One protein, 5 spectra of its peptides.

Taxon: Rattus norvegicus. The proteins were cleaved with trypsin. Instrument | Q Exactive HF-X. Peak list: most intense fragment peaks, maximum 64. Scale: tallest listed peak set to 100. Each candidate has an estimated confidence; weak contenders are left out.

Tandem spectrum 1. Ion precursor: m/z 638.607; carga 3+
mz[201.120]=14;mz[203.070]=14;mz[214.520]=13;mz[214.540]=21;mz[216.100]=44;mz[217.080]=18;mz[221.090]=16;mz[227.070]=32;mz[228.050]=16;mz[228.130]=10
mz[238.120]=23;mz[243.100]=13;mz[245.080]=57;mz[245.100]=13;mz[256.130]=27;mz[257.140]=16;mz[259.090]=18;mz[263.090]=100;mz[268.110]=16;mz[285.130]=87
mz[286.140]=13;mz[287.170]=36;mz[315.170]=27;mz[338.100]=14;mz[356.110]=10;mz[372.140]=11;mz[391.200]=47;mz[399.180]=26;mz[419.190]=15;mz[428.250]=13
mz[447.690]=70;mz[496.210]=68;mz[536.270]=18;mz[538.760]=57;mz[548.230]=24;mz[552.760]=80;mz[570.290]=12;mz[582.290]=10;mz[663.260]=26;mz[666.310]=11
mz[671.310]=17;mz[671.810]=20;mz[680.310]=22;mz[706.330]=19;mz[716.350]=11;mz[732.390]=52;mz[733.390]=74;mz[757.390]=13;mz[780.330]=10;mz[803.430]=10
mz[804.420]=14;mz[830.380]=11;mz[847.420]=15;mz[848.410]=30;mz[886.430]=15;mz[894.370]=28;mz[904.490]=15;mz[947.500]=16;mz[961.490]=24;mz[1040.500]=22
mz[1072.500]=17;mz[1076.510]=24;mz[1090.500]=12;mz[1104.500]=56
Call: FHNPHM[Oxidation]NPLPTGYEDE
Confidence in the match: 0.90
Competing matches: FHNP[Oxidation]HMNPLPTGYEDE (0.10)
The peaks do not settle the modification site.
Peak identities, taking the likeliest candidate: int PTG-H2O (238.120), y2-H2O (245.080), int PTG (256.130), a2 (257.140), y2 (263.090), b2 (285.130), b3 (399.180), b7^2+ (447.690), b8^2+ (496.210), b9^2+ (552.760), int PTGYED (663.260), b12-H2O^2+ (671.310), b12-NH3^2+ (671.810), b12^2+ (680.310), b6 (780.330), b7 (894.370), a9 (1076.510), b9 (1104.500)

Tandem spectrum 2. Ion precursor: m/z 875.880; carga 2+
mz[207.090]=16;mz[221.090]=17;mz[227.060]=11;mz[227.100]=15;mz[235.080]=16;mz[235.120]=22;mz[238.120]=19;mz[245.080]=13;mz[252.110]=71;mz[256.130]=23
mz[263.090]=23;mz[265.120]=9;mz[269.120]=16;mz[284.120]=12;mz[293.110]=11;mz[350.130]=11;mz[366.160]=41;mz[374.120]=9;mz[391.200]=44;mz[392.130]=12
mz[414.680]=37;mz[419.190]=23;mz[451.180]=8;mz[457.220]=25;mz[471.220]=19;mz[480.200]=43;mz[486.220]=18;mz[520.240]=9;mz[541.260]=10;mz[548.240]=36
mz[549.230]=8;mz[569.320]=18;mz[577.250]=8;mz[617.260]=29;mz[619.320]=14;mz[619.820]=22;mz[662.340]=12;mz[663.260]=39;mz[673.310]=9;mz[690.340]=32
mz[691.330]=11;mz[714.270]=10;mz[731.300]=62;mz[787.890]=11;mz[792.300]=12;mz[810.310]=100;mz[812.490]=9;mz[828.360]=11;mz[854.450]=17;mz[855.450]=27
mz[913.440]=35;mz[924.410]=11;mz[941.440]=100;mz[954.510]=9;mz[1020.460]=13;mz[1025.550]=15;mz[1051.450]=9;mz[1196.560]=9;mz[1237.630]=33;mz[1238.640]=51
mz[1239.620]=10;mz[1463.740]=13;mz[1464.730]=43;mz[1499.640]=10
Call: HNPHMNPLPTGYEDE
Confidence in the match: 0.99
Peak identities: b2-NH3 (235.080), int PTG-H2O (238.120), y2-H2O (245.080), b2 (252.110), int PTG (256.130), y2 (263.090), int PHM (366.160), y3-H2O (374.120), y3 (392.130), b7^2+ (414.680), int PTGY (419.190), int TGYE (451.180), b8^2+ (471.220), int NPHM (480.200), b4 (486.220), int PHMNP (577.250), b5 (617.260), int PTGYED (663.260), int PHMNPL (690.340), b6-NH3 (714.270), b6 (731.300), y7-H2O (792.300), y7 (810.310), b7 (828.360), a8 (913.440), b8-NH3 (924.410), b8 (941.440), y9 (1020.460), b11 (1196.560), y13 (1499.640)

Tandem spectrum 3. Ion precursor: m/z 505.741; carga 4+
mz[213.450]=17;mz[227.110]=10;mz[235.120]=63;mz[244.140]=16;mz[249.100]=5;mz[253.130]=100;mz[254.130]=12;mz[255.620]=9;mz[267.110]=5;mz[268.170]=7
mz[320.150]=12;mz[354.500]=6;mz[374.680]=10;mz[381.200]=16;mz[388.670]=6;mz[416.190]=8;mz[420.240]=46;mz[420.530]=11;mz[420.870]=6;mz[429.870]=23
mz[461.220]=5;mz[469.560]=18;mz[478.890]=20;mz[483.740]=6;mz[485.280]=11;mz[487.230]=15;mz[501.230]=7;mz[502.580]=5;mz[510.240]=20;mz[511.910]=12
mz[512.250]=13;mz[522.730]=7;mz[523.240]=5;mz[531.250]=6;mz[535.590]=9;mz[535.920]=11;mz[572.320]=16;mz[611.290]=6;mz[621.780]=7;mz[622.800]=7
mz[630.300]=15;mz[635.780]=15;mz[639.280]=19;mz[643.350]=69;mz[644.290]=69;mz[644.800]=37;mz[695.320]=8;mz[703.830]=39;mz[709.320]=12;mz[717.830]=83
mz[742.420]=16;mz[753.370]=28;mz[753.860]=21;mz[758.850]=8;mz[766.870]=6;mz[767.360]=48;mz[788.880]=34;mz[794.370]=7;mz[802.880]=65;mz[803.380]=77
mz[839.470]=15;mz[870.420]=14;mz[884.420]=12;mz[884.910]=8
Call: SRHEEHERPEFVAYPH
Confidence in the match: 0.99
Peak identities: b2-NH3 (227.110), y2-H2O (235.120), b2 (244.140), int HE-H2O (249.100), y2 (253.130), b4^2+ (255.620), int HE (267.110), b5^2+ (320.150), b8^3+ (354.500), b3 (381.200), b6^2+ (388.670), y3 (416.190), b10^3+ (429.870), y11^3+ (461.220), b11^3+ (478.890), y4 (487.230), parent-H2O^4+ (501.230), b4 (510.240), b12^3+ (511.910), b8-NH3^2+ (522.730), b8^2+ (531.250), b13^3+ (535.590), b13^3+ isotope (535.920), a5 (611.290), y10^2+ (622.800), b10-NH3^2+ (635.780), b5 (639.280), b10^2+ (644.290), b11-NH3^2+ (709.320), b11^2+ (717.830), b12-NH3^2+ (758.850), b12^2+ (767.360), b13-NH3^2+ (794.370), b13^2+ (802.880), b13^2+ isotope (803.380), b14^2+ (884.420)

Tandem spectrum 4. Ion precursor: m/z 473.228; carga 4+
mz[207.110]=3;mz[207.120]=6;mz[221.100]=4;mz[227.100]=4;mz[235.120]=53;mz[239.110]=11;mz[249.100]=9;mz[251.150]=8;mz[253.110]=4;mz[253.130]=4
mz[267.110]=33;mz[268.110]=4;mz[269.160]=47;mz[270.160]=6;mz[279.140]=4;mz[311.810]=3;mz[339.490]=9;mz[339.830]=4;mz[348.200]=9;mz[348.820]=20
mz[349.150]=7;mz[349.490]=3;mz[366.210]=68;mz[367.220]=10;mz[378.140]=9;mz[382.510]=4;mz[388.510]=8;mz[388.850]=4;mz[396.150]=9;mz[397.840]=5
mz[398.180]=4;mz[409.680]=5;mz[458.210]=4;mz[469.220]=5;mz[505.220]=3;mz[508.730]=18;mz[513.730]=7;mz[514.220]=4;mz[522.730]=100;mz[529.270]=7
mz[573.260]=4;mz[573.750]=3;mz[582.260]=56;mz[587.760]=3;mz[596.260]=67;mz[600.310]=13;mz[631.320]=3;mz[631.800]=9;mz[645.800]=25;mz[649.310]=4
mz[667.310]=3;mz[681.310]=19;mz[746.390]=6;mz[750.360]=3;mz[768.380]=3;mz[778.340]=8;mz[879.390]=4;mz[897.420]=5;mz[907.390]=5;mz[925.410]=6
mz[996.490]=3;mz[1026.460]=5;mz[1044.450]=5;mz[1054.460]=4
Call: HEEHERPEFVAYPHL
Confidence in the match: 0.99
Peak identities: int PE (227.100), int PH (235.120), a2 (239.110), b2-H2O (249.100), y2-H2O (251.150), b2 (267.110), y2 (269.160), y3-H2O (348.200), b8^3+ (348.820), y3 (366.210), b3-H2O (378.140), b3 (396.150), b9^3+ (397.840), int YPH (398.180), b6^2+ (409.680), b7^2+ (458.210), int AYPH (469.220), b8-H2O^2+ (513.730), b8-NH3^2+ (514.220), b8^2+ (522.730), y4 (529.270), b9-NH3^2+ (587.760), b9^2+ (596.260), y5 (600.310), b10^2+ (645.800), b11^2+ (681.310), b8 (1044.450)

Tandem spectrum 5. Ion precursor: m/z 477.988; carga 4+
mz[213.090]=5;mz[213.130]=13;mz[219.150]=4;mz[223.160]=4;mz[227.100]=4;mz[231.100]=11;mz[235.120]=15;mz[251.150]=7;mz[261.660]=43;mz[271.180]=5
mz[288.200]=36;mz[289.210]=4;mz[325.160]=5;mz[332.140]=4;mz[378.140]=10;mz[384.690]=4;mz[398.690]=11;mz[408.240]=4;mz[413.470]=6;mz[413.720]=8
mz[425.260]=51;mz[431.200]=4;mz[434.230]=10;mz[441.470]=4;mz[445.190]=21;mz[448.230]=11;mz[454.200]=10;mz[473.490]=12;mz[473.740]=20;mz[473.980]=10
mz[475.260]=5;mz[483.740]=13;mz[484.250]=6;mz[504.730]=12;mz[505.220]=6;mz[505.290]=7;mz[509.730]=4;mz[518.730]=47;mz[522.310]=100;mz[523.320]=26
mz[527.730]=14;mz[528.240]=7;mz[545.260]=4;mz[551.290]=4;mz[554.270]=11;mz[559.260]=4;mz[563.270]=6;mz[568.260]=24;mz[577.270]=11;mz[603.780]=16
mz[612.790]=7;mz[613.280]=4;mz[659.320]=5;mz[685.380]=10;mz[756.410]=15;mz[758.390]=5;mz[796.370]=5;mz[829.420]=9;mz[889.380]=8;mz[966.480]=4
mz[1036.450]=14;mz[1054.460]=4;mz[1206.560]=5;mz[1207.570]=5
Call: EEHERPEFVAYPHLR
Confidence in the match: 0.99
Peak identities: int PE (227.100), a2 (231.100), int PH (235.120), int HL (251.150), y4^2+ (261.660), y2-NH3 (271.180), y2 (288.200), b5-H2O^2+ (332.140), b3-H2O (378.140), y3-NH3 (408.240), y3 (425.260), b7-H2O^2+ (445.190), b7^2+ (454.200), parent-H2O^4+ (473.490), parent-NH3^4+ (473.740), y4-NH3 (505.290), b8-H2O^2+ (518.730), y4 (522.310), b8^2+ (527.730), b9-H2O^2+ (568.260), b9^2+ (577.270), b10-H2O^2+ (603.780), b10^2+ (612.790), y5 (685.380), y6 (756.410), b7-H2O (889.380), b8-H2O (1036.450), b8 (1054.460), b10-H2O (1206.560), b10-H2O isotope (1207.570)

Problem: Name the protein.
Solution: Cytochrome c oxidase subunit 6A1, mitochondrial (Cox6a1, P10818).

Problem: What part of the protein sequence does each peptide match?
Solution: SRHEEHERPEFVAYPH (63-78), HEEHERPEFVAYPHL (65-79), EEHERPEFVAYPHLR (66-80), FHNPHMNPLPTGYEDE (96-111), HNPHMNPLPTGYEDE (97-111).

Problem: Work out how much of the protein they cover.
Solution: The protein has 111 residues and they cover 34 of them (31%).